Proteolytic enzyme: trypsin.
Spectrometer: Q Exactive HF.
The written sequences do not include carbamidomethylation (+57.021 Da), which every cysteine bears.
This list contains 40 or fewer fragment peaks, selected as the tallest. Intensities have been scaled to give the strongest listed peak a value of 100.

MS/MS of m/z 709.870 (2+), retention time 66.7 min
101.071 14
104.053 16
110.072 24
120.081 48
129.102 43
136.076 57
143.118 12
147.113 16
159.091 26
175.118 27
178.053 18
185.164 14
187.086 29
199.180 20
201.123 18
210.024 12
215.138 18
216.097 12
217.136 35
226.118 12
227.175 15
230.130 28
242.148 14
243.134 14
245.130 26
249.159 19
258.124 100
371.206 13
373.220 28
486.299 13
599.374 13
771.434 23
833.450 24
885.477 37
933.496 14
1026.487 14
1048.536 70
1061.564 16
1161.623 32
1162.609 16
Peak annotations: 258.124 = b2+; 1048.536 = y9+; 136.076 = imm(Y); 885.477 = y8+; 1161.623 = y10+; 373.220 = y3+; 230.130 = a2+; 175.118 = y1+; 159.091 = imm(W); 771.434 = y7+; 371.206 = b3+; 486.299 = y4+
Rank 1: AWIYNGEVLPTR
Confidence: probable, 90%
Could also be: -
Formula: C66H99N17O18
Theoretical neutral mass: 1417.7354 Da
Intensity explained: 45%
Order taken from the database: A1-W2, G6-V8, P10-T11